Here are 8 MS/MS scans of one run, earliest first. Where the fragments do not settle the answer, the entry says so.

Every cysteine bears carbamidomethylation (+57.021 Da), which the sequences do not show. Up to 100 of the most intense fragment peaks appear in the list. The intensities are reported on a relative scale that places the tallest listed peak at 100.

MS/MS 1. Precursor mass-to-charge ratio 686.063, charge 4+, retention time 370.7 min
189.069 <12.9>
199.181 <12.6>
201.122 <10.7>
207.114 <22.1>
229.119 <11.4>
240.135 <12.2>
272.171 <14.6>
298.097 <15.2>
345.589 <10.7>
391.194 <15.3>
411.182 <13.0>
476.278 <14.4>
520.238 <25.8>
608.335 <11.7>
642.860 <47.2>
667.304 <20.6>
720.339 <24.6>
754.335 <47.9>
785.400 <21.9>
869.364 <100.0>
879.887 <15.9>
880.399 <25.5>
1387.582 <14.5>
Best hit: GKNTDSGLHTIEADFDGIDSFETDR isolated at M+1 - 0.90
Theoretical neutral mass: 2739.2260 Da
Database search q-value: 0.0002
Precursor neutral mass: 2740.223 Da (M+1 peak)
Assigned peaks: 201.122 is int(ID-CO); 229.119 is int(ID); 272.171 is a3+; 391.194 is y3+; 520.238 is y4+; 667.304 is y5+; 720.339 is b14++; 754.335 is y6+; 869.364 is y7+

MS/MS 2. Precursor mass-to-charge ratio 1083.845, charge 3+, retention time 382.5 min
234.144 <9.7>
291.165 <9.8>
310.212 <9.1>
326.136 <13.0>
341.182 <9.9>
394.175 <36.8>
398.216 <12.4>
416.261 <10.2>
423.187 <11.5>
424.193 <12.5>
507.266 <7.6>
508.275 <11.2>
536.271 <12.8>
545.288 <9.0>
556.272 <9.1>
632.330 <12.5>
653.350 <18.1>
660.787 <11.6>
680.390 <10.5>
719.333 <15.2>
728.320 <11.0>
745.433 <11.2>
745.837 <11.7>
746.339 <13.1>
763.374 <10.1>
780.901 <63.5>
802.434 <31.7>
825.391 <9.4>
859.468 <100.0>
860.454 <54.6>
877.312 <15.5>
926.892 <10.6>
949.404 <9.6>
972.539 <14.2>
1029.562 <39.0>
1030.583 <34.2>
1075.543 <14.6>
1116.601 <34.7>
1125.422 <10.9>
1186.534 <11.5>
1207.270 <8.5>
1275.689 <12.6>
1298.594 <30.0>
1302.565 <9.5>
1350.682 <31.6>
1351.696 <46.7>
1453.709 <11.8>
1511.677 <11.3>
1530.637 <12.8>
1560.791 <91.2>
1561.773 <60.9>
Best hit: EVDPLVYN[Deamidated]MSHEDPGDVSFSGIGGLSEQIR isolated at M+1 - 0.70; EVDPLVYNMSHEDPGDVSFSGIGGLSEQIR isolated at M+2 - 0.20
Deamidation and a 13C precursor both add about 1 Da.
Precursor neutral mass: 3248.513 Da (M+1 peak)
Assigned peaks, assuming the first: 310.212 is int(PLV); 326.136 is b3-H2O+; 416.261 is y3+; 423.187 is b4-H2O+; 536.271 is b5-H2O+; 632.330 is y5+; 653.350 is b6+; 745.433 is y6+; 802.434 is y7+; 859.468 is y8+; 972.539 is y9+; 1029.562 is y10+; 1116.601 is y11+; 1186.534 is b22-H2O++; 1298.594 is y24++; 1350.682 is y13+; 1351.696 is y13+ iso1; 1530.637 is b13+

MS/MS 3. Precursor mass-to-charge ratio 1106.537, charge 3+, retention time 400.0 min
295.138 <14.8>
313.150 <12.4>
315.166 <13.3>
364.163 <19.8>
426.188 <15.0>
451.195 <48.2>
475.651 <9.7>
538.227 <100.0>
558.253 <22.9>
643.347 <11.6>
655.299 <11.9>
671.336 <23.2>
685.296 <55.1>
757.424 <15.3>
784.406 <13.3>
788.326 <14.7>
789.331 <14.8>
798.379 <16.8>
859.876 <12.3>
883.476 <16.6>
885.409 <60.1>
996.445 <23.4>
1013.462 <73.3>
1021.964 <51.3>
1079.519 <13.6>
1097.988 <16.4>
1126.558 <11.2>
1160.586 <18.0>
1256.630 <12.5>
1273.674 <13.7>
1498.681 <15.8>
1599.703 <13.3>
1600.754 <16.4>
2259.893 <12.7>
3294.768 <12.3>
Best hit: IDQSNLIVNYLPQSMTQDEIQSLFSSCGK isolated at M+2 - 0.99
Theoretical neutral mass: 3314.5799 Da
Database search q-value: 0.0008
Precursor neutral mass: 3316.589 Da (M+2 peak)
Assigned peaks: 295.138 is int(PQS-H2O); 313.150 is int(PQS); 315.166 is int(SNL); 364.163 is y3+; 451.195 is y4+; 538.227 is y5+; 558.253 is b5+; 671.336 is b6+; 685.296 is y6+; 784.406 is b7+; 798.379 is y7+; 883.476 is b8+; 885.409 is y8+; 996.445 is y9-NH3+; 1013.462 is y9+; 1021.964 is y18++; 1126.558 is y10+; 1160.586 is b10+; 1256.630 is b11-NH3+; 1273.674 is b11+; 1498.681 is y13+; 1599.703 is y14+

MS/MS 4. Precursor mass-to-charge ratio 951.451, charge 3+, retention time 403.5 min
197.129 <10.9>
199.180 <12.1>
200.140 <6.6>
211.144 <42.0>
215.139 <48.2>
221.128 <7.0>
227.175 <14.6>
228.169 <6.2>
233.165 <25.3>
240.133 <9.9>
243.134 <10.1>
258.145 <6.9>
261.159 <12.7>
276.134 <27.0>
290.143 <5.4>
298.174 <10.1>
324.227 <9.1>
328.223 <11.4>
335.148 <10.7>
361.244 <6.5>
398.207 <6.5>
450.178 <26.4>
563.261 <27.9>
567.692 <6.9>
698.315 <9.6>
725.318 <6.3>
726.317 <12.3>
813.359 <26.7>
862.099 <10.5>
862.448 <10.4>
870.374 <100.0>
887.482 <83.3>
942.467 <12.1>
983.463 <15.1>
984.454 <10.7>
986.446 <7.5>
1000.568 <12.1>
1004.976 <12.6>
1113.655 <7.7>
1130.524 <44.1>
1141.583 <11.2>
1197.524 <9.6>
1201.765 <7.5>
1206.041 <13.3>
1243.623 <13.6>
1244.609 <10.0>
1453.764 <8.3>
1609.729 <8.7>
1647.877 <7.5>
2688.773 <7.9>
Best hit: NSTLAYQDQGN[Deamidated]GFPIIFIGSYLCDR isolated at M+2 - 0.80
Precursor neutral mass: 2851.331 Da (M+2 peak)
Assigned peaks: 240.133 is int(IGS-H2O); 258.145 is int(IGS); 290.143 is y2+; 324.227 is int(PII); 398.207 is b4-H2O+; 450.178 is y3+; 563.261 is y4+; 726.317 is y5+; 813.359 is y6+; 870.374 is y7+; 983.463 is y8+; 1130.524 is y9+; 1243.623 is y10+; 1453.764 is y12+

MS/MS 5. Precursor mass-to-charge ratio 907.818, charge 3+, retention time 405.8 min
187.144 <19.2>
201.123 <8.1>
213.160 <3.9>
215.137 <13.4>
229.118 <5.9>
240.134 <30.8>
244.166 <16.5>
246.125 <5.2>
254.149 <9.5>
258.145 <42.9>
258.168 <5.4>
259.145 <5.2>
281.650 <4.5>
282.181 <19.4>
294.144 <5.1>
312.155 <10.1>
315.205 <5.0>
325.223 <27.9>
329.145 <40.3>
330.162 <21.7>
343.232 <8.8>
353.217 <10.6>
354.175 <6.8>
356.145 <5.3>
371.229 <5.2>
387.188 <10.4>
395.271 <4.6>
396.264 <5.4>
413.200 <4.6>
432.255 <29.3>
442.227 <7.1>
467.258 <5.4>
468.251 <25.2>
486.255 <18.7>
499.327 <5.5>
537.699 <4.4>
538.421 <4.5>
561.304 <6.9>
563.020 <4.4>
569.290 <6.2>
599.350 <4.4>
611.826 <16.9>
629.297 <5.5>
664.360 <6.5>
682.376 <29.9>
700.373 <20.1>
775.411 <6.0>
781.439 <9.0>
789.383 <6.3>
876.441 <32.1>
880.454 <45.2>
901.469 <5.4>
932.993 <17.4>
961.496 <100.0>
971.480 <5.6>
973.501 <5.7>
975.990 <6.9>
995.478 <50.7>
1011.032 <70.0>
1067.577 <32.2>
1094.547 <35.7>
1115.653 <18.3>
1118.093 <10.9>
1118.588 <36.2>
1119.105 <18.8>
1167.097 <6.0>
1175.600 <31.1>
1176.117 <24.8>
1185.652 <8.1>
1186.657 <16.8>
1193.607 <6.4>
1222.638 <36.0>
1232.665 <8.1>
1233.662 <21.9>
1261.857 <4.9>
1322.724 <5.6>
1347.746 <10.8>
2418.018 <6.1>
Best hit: VGTLDTLVGLSDDLVKVDGYVEGVTR isolated at M+1 - 0.99
Theoretical neutral mass: 2719.4280 Da
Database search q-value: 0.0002
Precursor neutral mass: 2720.432 Da (M+1 peak)
Assigned peaks: 187.144 is int(TL-CO); 201.123 is int(LS); 213.160 is int(LV); 215.137 is int(TL); 229.118 is int(LD); 240.134 is b3-H2O+; 258.145 is b3+; 259.145 is y2-NH3+; 343.232 is a4+; 353.217 is b4-H2O+; 371.229 is b4+; 387.188 is int(GTLD); 432.255 is y4+; 468.251 is b5-H2O+; 486.255 is b5+; 561.304 is y5+; 569.290 is b6-H2O+; 611.826 is y11++; 682.376 is b7-H2O+; 775.411 is y14++; 781.439 is b8-H2O+; 876.441 is y16++; 880.454 is y8+; 901.469 is precursor-H2O+++; 932.993 is y17++; 961.496 is y18++; 995.478 is y9+; 1011.032 is y19++; 1067.577 is y20++; 1094.547 is y10+; 1118.093 is y21++; 1118.588 is y21++ iso1; 1167.097 is y22-NH3++; 1175.600 is y22++; 1222.638 is y11+

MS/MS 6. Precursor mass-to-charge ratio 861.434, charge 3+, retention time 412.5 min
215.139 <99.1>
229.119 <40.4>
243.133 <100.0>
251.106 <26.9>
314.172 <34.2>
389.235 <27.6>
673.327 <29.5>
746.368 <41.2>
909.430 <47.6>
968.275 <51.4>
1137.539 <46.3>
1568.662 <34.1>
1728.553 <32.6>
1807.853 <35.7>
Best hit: IEAIDMLTTLTELDLYDNQLEK isolated at M+1 - 0.90
Theoretical neutral mass: 2580.2881 Da
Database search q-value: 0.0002
Precursor neutral mass: 2581.280 Da (M+1 peak)
Assigned peaks: 215.139 is a2+; 229.119 is int(ID); 243.133 is b2+; 314.172 is b3+; 389.235 is y3+; 673.327 is b6+; 746.368 is y6+; 909.430 is y7+; 1137.539 is y9+

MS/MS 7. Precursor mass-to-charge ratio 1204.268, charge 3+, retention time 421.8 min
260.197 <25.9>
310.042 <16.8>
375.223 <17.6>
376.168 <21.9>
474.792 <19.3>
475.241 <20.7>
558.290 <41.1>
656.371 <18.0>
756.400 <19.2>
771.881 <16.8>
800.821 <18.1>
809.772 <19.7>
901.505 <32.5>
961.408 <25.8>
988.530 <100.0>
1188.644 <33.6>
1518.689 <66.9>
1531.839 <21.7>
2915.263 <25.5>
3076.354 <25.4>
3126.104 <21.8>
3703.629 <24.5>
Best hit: EAFPIPSCNPEYIPFMVSGLTASISLDQLGDLK isolated at M+1 - 0.60
Precursor neutral mass: 3609.782 Da (M+1 peak)
Assigned peaks: 260.197 is y2+; 375.223 is y3+; 376.168 is int(PFM); 558.290 is b5+; 901.505 is y8+; 988.530 is y9+; 1188.644 is y11+; 1518.689 is b13+

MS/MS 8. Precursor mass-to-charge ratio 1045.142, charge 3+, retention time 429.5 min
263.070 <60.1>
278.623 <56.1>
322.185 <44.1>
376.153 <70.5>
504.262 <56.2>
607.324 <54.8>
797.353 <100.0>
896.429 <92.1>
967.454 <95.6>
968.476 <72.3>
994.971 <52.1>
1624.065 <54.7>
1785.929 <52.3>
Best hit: M[Oxidation]DLIDLEDETIDAEVMDSLAVTMENFR isolated at M+2 - 0.60
Precursor neutral mass: 3132.404 Da (M+2 peak)
Assigned peaks: 263.070 is b2+; 322.185 is y2+; 376.153 is b3+; 797.353 is y6+; 896.429 is y7+; 967.454 is y8+

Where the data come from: Sample: Trichoplax sp. H2. Sample details: material: whole animals. Protein digestion was performed with trypsin. The spectra come from Q Exactive, and fragmentation was by HCD.